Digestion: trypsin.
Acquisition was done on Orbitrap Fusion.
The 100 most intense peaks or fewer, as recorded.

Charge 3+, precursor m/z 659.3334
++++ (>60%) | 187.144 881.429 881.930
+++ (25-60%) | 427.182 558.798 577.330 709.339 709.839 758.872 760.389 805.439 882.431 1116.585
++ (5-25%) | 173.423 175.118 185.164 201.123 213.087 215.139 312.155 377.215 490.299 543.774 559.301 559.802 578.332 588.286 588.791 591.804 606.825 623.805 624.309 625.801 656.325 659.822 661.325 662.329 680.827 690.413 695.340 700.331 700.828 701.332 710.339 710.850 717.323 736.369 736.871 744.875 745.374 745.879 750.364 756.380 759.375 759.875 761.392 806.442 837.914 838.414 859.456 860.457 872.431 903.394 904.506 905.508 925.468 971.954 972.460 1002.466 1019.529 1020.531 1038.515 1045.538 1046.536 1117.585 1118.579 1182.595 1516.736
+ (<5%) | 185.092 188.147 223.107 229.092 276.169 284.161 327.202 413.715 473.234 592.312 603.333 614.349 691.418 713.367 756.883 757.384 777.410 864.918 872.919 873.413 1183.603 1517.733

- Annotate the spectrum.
  175.12 = y(1); 187.14 = a(2); 188.15 = a(2) isotope; 215.14 = b(2); 284.16 = b(3)-H2O; 591.80 = y(10)^2; 656.33 = y(11)^2; 661.33 = y(6); 662.33 = y(6) isotope; 756.38 = y(13)^2; 756.88 = y(13)^2 isotope; 757.38 = y(13)^2 2nd isotope; 760.39 = y(7); 761.39 = y(7) isotope; 837.91 = y(14)^2; 838.41 = y(14)^2 isotope; 859.46 = y(8); 872.43 = y(15)-H2O^2; 872.92 = y(15)-NH3^2; 873.41 = y(15)-NH3^2 isotope; 881.43 = y(15)^2; 881.93 = y(15)^2 isotope; 882.43 = y(15)^2 2nd isotope; 1045.54 = y(9); 1046.54 = y(9) isotope; 1182.60 = y(10); 1183.60 = y(10) isotope

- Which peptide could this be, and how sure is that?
  * TISYTVEHWVVGEQTAR (99%)
Probably co-isolated: KFEIGREDEAANGVPDVDISITTR (4+), giving 276.17 = b(2); 377.22 = y(3); 490.30 = y(4); 577.33 = y(5); 690.41 = y(6); 805.44 = y(7); 860.46 = b(7); 904.51 = y(8); 1019.53 = y(9); 1116.59 = y(10); 1516.74 = b(14)